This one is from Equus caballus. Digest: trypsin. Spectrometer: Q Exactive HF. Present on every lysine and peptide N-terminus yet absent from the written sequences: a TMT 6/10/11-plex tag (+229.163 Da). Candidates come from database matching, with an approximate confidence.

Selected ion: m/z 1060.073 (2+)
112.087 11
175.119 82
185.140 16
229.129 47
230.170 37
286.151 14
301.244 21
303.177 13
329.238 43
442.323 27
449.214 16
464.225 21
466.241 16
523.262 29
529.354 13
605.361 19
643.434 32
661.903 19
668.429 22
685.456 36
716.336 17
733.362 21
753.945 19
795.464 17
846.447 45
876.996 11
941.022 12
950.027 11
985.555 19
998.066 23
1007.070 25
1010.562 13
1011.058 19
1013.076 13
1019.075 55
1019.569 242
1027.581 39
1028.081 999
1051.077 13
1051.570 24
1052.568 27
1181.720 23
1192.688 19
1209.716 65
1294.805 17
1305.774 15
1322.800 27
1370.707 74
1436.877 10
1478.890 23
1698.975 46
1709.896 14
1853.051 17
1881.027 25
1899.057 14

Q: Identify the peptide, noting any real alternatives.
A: VLSRPNALELPSM(+15.99)YQR - 99%

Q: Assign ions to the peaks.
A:
175.119,y1
303.177,y2
466.241,y3
329.238,b1
442.323,b2
529.354,b3
685.456,b4
1209.716,b9
605.361,b9++
1322.800,b10
661.903,b10++
753.945,b12++
286.151,y2-NH3
449.214,y3-NH3
733.362,y6-CH4SO
846.447,y7-CH4SO
1370.707,y12-CH4SO
668.429,b4-NH3
1192.688,b9-NH3
1305.774,b10-NH3
1881.027,b15-CH4SO
301.244,a1
1181.720,a9
1294.805,a10
1028.081,parent-CH4SO++
1051.077,parent-H2O++
1051.570,parent-NH3++
112.087,Imm-R-NH3
230.170,whole tag

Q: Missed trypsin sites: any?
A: None present.

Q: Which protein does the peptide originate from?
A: Prohibitin (PHB2, F6XXH8), residues 108 to 123 (not unique: other genes encoding it, 1).

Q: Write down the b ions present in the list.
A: b1, b2, b3, b4, b9, b10 and b12.